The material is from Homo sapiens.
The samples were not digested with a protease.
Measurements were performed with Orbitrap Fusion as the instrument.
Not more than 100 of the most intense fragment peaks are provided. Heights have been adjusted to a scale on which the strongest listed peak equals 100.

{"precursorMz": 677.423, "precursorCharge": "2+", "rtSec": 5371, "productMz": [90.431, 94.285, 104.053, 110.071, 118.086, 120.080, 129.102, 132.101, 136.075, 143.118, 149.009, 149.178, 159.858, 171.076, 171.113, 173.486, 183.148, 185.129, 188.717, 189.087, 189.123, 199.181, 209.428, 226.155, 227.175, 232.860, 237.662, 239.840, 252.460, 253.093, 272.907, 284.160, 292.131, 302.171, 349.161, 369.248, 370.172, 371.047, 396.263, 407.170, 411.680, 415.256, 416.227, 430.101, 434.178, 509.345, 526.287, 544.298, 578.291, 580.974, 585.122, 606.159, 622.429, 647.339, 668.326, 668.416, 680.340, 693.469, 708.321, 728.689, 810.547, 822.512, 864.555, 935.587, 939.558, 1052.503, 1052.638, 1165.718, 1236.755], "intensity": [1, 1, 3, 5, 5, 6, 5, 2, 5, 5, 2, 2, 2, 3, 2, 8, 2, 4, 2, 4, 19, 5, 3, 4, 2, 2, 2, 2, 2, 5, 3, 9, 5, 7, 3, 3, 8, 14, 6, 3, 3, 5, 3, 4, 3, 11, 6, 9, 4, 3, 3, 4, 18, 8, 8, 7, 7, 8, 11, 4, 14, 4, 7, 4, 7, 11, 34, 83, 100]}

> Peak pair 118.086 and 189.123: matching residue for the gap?
They sit 71.037 apart, and that matches alanine (A) (residue mass 71.037).

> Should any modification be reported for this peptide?
The answer is no.

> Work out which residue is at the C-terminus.
V = valine.

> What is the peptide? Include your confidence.
STLLEPKVALLAV (high, 99%)

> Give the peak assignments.
ion	m/z
b12	1236.76
b11	1165.72
b10	1052.64
y2	189.12
PKVALL internal	622.43
y8	810.55
PKVAL internal	509.35
b5	544.30
b3-H2O	284.16
b3	302.17
precursor-H2O(2+)	668.42
b9	939.56
b5-H2O	526.29
PKVA internal	396.26
b4	415.26
LL-CO internal	199.18
y1	118.09
AL internal	185.13
PK internal	226.16
b2	189.09
b2-H2O	171.08
ALLA internal	369.25
LL internal	227.18
y2-H2O	171.11

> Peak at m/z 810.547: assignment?
m/z 810.547 is y8: the last 8 residues (PKVALLAV), charge 1+.

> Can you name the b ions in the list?
b2, b3, b4, b5, b9, b10, b11 and b12.